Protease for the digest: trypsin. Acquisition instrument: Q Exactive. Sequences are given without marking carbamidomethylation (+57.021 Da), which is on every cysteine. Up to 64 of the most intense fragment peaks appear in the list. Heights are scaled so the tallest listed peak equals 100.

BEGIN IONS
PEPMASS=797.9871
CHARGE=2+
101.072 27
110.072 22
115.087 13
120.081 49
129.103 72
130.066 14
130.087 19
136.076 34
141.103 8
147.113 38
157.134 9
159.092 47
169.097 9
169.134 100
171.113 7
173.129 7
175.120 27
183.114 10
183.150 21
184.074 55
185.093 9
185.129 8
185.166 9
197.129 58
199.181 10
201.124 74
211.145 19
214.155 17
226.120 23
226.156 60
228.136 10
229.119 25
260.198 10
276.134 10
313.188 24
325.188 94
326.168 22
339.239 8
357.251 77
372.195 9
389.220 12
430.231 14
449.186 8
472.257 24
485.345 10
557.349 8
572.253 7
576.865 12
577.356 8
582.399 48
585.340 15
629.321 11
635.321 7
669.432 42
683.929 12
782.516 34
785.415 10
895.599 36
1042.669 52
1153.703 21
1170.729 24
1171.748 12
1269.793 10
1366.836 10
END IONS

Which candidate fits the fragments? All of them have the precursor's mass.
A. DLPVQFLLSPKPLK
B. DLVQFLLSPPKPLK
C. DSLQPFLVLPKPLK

DLPVQFLLSPKPLK (A). Count of matched b and y ions: 14 for A, 8 for B and 5 for C.

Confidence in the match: 0.90
Matched peaks: y1 +K = 147.113, y2 +L = 260.198, y3 +P = 357.251, y4 +K = 485.345, y5 +P = 582.399, y6 +S = 669.432, y7 +L = 782.516, y8 +L = 895.599, y9 +F = 1042.669, y10 +Q = 1170.729, y11 +V = 1269.793, y12²⁺ +P = 683.929, b2 +DL = 229.119, b3 +P = 326.168, y1-H2O = 129.103, y1-NH3 = 130.087, y3-H2O = 339.239, y10-NH3 = 1153.703, y10-H2O²⁺ = 576.865, y10-NH3²⁺ = 577.356, a2 = 201.124, int. SPK = 313.188, int. PVQ = 325.188, int. QFL = 389.220, int. PVQF = 472.257, int. PVQFL = 585.340, Imm-Q = 101.072, Imm-F = 120.081